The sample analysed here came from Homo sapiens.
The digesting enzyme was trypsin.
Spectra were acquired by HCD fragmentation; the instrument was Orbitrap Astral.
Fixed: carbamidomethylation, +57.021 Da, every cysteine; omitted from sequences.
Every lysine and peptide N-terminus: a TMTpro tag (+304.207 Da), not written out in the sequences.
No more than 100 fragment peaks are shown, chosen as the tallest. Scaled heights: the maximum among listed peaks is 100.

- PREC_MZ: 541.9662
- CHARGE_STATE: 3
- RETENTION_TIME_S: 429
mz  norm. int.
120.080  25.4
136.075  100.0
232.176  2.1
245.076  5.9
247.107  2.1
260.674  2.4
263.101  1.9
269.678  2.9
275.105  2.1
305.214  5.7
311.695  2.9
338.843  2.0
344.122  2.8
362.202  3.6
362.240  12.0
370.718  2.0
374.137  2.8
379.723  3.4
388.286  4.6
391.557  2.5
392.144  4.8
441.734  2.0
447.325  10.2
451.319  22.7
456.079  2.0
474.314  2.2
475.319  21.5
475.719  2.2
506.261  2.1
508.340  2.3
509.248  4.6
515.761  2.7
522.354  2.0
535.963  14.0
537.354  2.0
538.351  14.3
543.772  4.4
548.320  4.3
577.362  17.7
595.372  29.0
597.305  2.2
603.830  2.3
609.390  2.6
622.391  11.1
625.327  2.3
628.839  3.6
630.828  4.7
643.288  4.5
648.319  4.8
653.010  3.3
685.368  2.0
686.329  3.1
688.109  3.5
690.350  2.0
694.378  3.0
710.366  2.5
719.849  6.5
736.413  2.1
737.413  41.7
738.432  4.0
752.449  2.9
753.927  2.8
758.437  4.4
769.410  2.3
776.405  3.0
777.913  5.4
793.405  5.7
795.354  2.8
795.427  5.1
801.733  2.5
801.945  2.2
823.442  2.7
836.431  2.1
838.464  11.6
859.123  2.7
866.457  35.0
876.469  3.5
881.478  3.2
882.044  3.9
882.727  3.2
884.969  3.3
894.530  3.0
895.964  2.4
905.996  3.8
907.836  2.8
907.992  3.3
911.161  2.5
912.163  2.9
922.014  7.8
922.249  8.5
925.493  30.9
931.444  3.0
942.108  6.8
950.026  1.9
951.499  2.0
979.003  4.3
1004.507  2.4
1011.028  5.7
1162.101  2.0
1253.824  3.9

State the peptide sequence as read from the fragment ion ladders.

The precursor, m/z 541.9662 with charge state 3+, has neutral mass 1622.877 Da.

Take water plus a proton (19.018) as the start and read the y series from the C-terminus:
y1 451.319: +432.301 = K(+304.21)
y2 538.351: +87.032 = S
y3 595.372: +57.021 = G
y4 758.437: +163.065 = Y
From the last y ion to the whole peptide (MH+): 865.45 = an unassigned stretch

The b-ion series, read from the N-terminus, with a start of 1.007 (one proton):
b1 362.240: +361.233 = G with the terminal +304.21
b2 475.319: +113.079 = L/I
b3 622.391: +147.072 = F
b4 737.413: +115.022 = D
b5 866.457: +129.044 = E

The sequence assigned to this spectrum is GLFDEYGSK, and its computed mass is 1622.880 Da. These steps cannot tell L from I.

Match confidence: firm, 99%
Assigned peaks: 451.319 y1 | 538.351 y2 | 269.678 y2^2+ | 595.372 y3 | 758.437 y4 | 379.723 y4^2+ | 362.240 b1 | 475.319 b2 | 622.391 b3 | 737.413 b4 | 866.457 b5 | 260.674 y2-18^2+ | 577.362 y3-18 | 370.718 y4-18^2+ | 447.325 a2 | 838.464 a5 | 535.963 prec-18^3+ | 245.076 int(DE) | 263.101 int(FD) | 374.137 int(FDE-18) | 392.144 int(FDE) | 120.080 imm(F) | 136.075 imm(Y) | 305.214 intact tag